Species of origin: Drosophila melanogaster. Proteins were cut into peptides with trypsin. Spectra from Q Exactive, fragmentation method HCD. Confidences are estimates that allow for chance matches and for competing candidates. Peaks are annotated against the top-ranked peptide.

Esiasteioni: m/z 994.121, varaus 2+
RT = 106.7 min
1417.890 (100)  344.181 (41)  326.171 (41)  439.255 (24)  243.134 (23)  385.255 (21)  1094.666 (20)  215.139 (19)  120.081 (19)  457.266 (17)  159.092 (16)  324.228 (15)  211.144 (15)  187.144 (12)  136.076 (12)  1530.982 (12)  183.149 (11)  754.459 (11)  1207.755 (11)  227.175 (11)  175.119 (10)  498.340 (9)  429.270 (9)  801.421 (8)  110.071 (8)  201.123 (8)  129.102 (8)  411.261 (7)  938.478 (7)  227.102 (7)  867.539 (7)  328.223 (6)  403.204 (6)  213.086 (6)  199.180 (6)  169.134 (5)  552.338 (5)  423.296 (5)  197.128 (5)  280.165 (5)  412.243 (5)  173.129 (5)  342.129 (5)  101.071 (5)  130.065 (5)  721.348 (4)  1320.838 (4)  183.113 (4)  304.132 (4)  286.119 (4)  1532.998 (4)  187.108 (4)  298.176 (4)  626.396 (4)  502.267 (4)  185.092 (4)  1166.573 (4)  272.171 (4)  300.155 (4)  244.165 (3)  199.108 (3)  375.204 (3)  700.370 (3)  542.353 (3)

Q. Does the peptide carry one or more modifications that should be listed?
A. No.

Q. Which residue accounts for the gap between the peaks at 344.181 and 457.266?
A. The observed gap, 113.085, agrees with the residue mass of leucine or isoleucine (L/I), 113.084.

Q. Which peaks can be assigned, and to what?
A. 175.119 [y1 +R], 385.255 [y3 +PI], 498.340 [y4 +L], 626.396 [y5 +Q], 754.459 [y6 +Q], 867.539 [y7 +L], 1094.666 [y9 +VQ], 1207.755 [y10 +L], 1320.838 [y11 +L], 1417.890 [y12 +P], 1530.982 [y13 +L], 243.134 [b2 +LE], 344.181 [b3 +T], 457.266 [b4 +I], 326.171 [b3-H2O], 439.255 [b4-H2O], 552.338 [b5-H2O], 215.139 [a2], 429.270 [a4], 183.149 [int. LP-CO], 199.180 [int. IL-CO], 211.144 [int. LP], 227.175 [int. IL], 324.228 [int. ILP], 328.223 [int. TIL], 423.296 [int. PLLV], 101.071 [immonium Q]

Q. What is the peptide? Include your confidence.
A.
* LETILPLLVQLQQLPIR [very strong]